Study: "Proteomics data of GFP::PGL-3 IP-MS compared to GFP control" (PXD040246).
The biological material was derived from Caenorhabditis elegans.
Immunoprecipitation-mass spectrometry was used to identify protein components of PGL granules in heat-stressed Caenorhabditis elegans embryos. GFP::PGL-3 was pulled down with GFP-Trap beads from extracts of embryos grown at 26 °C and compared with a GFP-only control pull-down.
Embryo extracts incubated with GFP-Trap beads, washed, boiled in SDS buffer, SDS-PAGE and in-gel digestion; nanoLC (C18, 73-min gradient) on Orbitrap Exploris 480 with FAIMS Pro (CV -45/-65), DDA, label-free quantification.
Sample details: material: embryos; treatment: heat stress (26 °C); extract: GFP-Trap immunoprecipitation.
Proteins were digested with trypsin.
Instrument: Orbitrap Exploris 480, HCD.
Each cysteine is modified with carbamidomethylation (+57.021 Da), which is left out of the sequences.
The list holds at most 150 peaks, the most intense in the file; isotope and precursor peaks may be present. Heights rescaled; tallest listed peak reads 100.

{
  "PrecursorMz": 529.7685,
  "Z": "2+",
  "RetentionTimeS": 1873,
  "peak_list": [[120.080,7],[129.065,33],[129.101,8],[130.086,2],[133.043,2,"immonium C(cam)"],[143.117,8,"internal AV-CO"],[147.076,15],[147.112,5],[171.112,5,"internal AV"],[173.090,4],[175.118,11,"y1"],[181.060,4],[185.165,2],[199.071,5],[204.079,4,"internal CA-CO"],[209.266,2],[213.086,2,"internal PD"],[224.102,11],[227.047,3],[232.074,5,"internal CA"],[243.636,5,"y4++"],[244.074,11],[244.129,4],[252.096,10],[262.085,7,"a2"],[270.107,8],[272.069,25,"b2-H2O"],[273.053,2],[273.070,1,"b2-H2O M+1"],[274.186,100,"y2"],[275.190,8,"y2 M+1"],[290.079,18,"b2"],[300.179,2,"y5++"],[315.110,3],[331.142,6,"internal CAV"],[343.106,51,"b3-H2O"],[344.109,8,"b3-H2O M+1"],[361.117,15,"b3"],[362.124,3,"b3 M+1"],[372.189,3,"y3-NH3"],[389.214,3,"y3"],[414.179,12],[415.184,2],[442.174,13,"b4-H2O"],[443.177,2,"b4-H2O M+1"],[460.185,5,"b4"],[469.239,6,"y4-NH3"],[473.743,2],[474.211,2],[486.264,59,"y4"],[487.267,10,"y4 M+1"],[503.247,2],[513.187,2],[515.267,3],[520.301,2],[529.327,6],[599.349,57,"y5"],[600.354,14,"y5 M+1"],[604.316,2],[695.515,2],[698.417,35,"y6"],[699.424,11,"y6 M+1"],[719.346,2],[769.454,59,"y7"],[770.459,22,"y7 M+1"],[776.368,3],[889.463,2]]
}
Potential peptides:
1. ECAVLPDVR, confident
Cleavages seen: 7 of 8 | Order not fixed by the main ion series: E1-C2